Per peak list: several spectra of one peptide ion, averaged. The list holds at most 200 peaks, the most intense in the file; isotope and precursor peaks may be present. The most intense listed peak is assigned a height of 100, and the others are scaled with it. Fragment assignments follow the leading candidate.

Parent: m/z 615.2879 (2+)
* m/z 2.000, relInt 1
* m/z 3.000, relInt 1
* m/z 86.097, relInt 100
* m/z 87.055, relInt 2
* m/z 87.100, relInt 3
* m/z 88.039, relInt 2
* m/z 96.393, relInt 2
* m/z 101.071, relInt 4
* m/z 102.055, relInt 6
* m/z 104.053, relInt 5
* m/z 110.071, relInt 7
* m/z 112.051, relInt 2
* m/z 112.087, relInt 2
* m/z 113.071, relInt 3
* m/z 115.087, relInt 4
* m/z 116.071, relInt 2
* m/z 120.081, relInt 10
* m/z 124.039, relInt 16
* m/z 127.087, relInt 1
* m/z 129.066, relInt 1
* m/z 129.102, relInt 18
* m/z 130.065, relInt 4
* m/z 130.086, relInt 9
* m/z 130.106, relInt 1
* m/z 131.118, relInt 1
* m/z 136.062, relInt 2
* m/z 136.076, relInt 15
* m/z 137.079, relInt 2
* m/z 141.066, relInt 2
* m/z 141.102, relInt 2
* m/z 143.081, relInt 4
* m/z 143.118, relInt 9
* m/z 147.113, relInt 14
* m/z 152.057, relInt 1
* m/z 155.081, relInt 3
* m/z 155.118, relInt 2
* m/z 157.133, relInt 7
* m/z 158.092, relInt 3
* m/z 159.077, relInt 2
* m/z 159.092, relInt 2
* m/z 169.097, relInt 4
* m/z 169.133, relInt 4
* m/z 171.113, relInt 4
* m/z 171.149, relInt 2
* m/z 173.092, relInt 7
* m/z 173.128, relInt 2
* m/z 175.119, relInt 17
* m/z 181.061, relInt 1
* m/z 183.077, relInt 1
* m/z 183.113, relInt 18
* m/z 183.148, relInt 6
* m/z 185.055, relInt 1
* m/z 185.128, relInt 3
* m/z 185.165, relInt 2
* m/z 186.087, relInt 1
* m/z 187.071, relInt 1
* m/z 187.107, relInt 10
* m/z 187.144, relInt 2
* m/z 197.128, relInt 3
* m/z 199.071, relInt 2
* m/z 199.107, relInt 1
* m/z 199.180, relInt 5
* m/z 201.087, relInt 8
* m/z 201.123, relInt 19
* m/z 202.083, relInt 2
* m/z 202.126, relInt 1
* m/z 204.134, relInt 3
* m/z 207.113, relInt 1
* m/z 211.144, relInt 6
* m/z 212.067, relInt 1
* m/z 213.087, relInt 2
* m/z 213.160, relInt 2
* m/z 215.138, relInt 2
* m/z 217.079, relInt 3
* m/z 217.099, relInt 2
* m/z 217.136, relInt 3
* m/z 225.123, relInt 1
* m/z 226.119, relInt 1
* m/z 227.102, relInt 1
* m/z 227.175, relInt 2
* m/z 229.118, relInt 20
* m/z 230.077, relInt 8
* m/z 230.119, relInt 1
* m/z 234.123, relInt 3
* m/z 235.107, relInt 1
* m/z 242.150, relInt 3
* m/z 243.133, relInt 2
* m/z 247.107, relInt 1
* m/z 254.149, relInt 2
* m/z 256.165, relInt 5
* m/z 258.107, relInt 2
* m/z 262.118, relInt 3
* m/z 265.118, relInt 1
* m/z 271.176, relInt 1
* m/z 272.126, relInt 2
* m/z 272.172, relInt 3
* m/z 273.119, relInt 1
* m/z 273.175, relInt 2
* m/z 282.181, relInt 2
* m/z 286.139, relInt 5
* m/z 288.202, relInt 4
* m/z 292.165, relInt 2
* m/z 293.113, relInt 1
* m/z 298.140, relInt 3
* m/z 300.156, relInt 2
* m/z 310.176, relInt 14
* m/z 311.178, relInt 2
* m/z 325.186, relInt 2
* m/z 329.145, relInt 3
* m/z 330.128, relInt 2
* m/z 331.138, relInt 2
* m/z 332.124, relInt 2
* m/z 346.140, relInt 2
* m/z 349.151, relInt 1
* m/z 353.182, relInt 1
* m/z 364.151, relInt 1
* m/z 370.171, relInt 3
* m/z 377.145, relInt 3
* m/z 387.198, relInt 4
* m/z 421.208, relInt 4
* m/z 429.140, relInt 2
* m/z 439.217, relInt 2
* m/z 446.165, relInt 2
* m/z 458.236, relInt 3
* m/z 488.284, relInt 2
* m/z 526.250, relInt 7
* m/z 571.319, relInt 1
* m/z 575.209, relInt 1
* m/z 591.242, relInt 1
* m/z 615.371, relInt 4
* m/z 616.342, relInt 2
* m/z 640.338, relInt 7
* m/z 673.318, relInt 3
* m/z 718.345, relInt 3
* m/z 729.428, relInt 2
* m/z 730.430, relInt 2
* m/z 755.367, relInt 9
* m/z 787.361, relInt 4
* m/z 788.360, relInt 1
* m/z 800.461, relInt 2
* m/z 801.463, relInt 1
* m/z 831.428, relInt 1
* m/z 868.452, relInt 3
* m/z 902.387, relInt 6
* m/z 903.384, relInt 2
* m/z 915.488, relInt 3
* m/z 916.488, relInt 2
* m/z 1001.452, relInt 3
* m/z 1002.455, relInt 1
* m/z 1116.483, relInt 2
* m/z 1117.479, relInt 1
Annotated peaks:
m/z 147.11: y1 +K
m/z 310.18: y2 +Y
m/z 439.22: y3 +E
m/z 526.25: y4 +S
m/z 673.32: y5 +F
m/z 787.36: y6 +N
m/z 902.39: y7 +D
m/z 1001.45: y8 +V
m/z 1116.48: y9 +D
m/z 229.12: b2 +LD
m/z 129.10: y1-H2O
m/z 130.09: y1-NH3
m/z 292.17: y2-H2O
m/z 421.21: y3-H2O
m/z 201.12: a2
m/z 199.07: int(SE-H2O)
m/z 202.08: int(DN-CO)
m/z 207.11: int(FS-CO)
m/z 217.08: int(SE)
m/z 217.10: int(FS-H2O)
m/z 230.08: int(DN)
m/z 234.12: int(NF-CO)
m/z 235.11: int(FS)
m/z 262.12: int(NF)
m/z 265.12: int(EY-CO)
m/z 293.11: int(EY)
m/z 329.15: int(VDN)
m/z 330.13: int(DVD)
m/z 331.14: int(NFS-H2O)
m/z 346.14: int(FSE-H2O)
m/z 349.15: int(NFS)
m/z 364.15: int(FSE)
m/z 377.15: int(DNF)
m/z 86.10: immonium L/I
m/z 87.06: immonium N
m/z 88.04: immonium D
m/z 102.06: immonium E
m/z 120.08: immonium F
m/z 136.08: immonium Y
m/z 87.10: immonium L/I 13C
m/z 130.11: y1-H2O 13C
m/z 137.08: immonium Y 13C
m/z 202.13: a2 13C
m/z 230.12: b2 13C
m/z 311.18: y2 13C
m/z 788.36: y6 13C
m/z 903.38: y7 13C
m/z 1002.46: y8 13C
m/z 1117.48: y9 13C
Best hit: LDVDNFSEYK
Confidence: very high
PTMs: none; Formula: C55H80N12O20; Calculated monoisotopic mass: 1228.5612 Da; Matched intensity: 50%; Backbone bonds with an ion: 9 of 9

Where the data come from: The sample was sourced from Escherichia coli. Spectra were acquired by HCD fragmentation.